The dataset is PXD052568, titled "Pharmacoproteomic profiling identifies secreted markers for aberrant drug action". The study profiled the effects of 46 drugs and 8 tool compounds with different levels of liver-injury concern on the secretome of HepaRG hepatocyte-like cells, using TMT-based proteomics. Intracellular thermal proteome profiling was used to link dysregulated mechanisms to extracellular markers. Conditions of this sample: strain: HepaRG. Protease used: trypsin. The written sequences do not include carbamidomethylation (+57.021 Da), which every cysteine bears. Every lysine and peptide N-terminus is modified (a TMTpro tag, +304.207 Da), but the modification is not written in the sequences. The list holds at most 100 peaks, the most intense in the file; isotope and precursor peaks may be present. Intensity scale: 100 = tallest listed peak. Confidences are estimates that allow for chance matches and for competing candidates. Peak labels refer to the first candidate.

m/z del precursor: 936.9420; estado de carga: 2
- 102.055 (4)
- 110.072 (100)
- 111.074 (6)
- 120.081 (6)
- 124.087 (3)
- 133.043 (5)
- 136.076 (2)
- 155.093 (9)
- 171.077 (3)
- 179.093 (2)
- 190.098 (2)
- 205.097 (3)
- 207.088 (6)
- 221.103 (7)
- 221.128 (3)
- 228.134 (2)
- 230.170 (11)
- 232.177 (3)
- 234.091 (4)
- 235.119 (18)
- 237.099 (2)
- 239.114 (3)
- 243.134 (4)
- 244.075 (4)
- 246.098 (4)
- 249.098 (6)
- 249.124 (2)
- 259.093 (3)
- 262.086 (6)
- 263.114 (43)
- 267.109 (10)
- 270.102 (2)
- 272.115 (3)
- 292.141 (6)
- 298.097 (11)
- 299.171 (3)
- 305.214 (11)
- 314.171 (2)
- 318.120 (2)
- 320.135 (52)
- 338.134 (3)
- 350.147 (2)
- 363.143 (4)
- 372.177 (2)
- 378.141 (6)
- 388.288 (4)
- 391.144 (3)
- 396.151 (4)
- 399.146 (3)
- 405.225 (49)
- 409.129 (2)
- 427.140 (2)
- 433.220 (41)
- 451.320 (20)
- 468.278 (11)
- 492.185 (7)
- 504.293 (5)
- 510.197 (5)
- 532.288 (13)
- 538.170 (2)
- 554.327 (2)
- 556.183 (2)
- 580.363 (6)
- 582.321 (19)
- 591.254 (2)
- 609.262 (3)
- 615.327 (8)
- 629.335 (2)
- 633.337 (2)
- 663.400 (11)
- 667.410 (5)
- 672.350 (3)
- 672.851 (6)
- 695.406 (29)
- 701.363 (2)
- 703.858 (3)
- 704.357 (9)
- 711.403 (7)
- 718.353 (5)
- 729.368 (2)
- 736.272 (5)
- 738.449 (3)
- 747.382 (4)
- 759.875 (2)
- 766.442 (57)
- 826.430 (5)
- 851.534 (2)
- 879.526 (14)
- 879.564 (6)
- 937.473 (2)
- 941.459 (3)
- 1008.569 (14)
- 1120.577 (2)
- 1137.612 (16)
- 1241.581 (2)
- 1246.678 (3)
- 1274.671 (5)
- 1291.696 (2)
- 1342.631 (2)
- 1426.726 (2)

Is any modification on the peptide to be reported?
No, nothing to report.

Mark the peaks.
338.134 [y3 +FGD]; 736.272 [y6 +HCT]; 468.278 [b1 +Y]; 582.321 [b2 +N]; 695.406 [b3 +L]; 766.442 [b4 +A]; 879.526 [b5 +I]; 1008.569 [b6 +E]; 1137.612 [b7 +E]; 1274.671 [b8 +H]; 1120.577 [b7-NH3]; 554.327 [a2]; 667.410 [a3]; 738.449 [a4]; 851.534 [a5]; 1246.678 [a8]; 299.171 [internal-NLA]; 314.171 [internal-AIE]; 372.177 [internal-IEE]; 378.141 [internal-EEH-H2O]; 396.151 [internal-EEH]; 399.146 [internal-HCT]; 409.129 [internal-EHC-H2O]; 427.140 [internal-EHC]; 556.183 [internal-EEHC]; 102.055 [imm. E]; 110.072 [imm. H]; 120.081 [imm. F]; 133.043 [imm. C(cam)]; 136.076 [imm. Y]; 305.214 [whole tag]; 111.074 [imm. H M+1]

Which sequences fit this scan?
1. YNLAIEEHCTFGD, confident, 99%

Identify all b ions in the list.
b1, b2, b3, b4, b5, b6, b7 and b8.

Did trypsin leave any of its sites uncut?
Zero.